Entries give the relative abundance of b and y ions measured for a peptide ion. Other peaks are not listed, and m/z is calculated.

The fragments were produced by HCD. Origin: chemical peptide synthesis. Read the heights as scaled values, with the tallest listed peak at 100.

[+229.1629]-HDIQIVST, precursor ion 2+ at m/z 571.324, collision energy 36
1. mass=120.0655, height=5 = y1+
2. mass=207.0975, height=10 = y2+
3. mass=362.2030, height=88 = b4++
4. mass=367.2291, height=7 = b1+
5. mass=418.7450, height=6 = b5++
6. mass=419.2500, height=1 = y4+
7. mass=482.2561, height=39 = b2+
8. mass=595.3401, height=62 = b3+
9. mass=723.3987, height=100 = b4+
10. mass=836.4828, height=24 = b5+
11. mass=935.5512, height=3 = b6+

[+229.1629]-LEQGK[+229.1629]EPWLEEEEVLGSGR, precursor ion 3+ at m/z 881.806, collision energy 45
1. mass=175.1190, height=85 = y1+
2. mass=232.1404, height=22 = y2+
3. mass=319.1725, height=18 = y3+
4. mass=343.2543, height=97 = b1+
5. mass=376.1939, height=54 = y4+
6. mass=472.2969, height=100 = b2+
7. mass=489.2780, height=36 = y5+
8. mass=507.8210, height=43 = b5++
9. mass=572.3423, height=95 = b6++
10. mass=588.3464, height=68 = y6+
11. mass=600.3555, height=46 = b3+
12. mass=609.3041, height=4 = y11++
13. mass=620.8687, height=25 = b7++
14. mass=657.3769, height=35 = b4+
15. mass=713.9084, height=50 = b8++
16. mass=717.3890, height=49 = y7+
17. mass=770.4504, height=26 = b9++
18. mass=834.9717, height=24 = b10++
19. mass=846.4316, height=44 = y8+
20. mass=899.4930, height=17 = b11++
21. mass=964.0143, height=14 = b12++
22. mass=975.4742, height=44 = y9+
23. mass=1014.6348, height=8 = b5+
24. mass=1028.5356, height=5 = b13++
25. mass=1104.5167, height=39 = y10+
26. mass=1143.6774, height=10 = b6+
27. mass=1217.6008, height=37 = y11+
28. mass=1403.6802, height=10 = y12+
29. mass=1500.7329, height=52 = y13+
30. mass=1629.7755, height=5 = y14+

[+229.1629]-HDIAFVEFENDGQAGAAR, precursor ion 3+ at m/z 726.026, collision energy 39
1. mass=175.1190, height=19 = y1+
2. mass=241.6317, height=6 = b2++
3. mass=246.1561, height=8 = y2+
4. mass=298.1737, height=26 = b3++
5. mass=317.1932, height=4 = y3+
6. mass=333.6923, height=47 = b4++
7. mass=367.2291, height=10 = b1+
8. mass=374.2146, height=21 = y4+
9. mass=407.2265, height=25 = b5++
10. mass=445.2518, height=23 = y5+
11. mass=456.7607, height=6 = b6++
12. mass=482.2561, height=53 = b2+
13. mass=521.2820, height=7 = b7++
14. mass=573.3104, height=5 = y6+
15. mass=595.3401, height=34 = b3+
16. mass=630.3318, height=60 = y7+
17. mass=666.3773, height=100 = b4+
18. mass=745.3588, height=16 = y8+
19. mass=813.4457, height=67 = b5+
20. mass=859.4017, height=29 = y9+
21. mass=912.5141, height=15 = b6+
22. mass=988.4443, height=16 = y10+
23. mass=1041.5566, height=16 = b7+
24. mass=1135.5127, height=14 = y11+
25. mass=1188.6251, height=1 = b8+
26. mass=1264.5553, height=8 = y12+
27. mass=1363.6237, height=2 = y13+